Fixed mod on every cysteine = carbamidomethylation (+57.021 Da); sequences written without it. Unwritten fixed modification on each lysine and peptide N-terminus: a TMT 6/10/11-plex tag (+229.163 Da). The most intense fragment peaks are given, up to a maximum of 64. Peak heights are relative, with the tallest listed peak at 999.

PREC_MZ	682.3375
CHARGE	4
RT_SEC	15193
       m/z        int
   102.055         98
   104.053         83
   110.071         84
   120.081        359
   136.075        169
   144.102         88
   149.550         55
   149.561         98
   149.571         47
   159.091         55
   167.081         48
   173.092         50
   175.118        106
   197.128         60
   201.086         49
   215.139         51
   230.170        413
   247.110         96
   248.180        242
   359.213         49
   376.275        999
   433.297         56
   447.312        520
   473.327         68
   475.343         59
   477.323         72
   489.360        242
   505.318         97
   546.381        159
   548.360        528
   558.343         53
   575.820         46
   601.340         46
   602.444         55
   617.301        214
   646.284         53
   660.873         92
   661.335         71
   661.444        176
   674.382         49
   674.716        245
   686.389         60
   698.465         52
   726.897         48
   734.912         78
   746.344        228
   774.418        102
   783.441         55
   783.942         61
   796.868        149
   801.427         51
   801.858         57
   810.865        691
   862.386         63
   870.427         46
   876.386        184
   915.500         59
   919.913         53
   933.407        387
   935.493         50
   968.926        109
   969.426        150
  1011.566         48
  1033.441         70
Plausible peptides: {"EMTERLEDEEEMNAELTAK": "99%"}
Chemical formula: C107[13C]8H190N26[15N]2O43S2
Explained intensity: 57%
Measured neutral mass: 2725.321 Da
Residues the ladder does not order: M2-D8
Fragment matches:
y1: 376.28
b11(2+): 810.87
y3: 548.36
y2: 447.31
tag ion: 230.17
b13(2+): 933.41
b10(2+): 746.34
b8(2+): 617.30
b12(2+): 876.39
y4: 661.44
b14(2+) isotope: 969.43
b14(2+): 968.93
imm(E): 102.06
imm(M): 104.05
b15(2+): 1033.44
LT-18 internal: 197.13
b11-18(2+): 801.86
LT internal: 215.14
TA internal: 173.09
AE internal: 201.09
b1: 359.21
Probable second peptide in the scan: SDGTAILAAVSNIAQNIR (3+, m/z 681.72): y1 175.12, y5 601.34, b5 661.34, b6 774.42, y8 915.50

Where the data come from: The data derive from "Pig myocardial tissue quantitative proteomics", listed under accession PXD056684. Biological source: Sus scrofa domesticus. Sample details: strain: Large White; material: myocardial tissue. Proteolysis: trypsin. Instrument and fragmentation method: Orbitrap Fusion, HCD.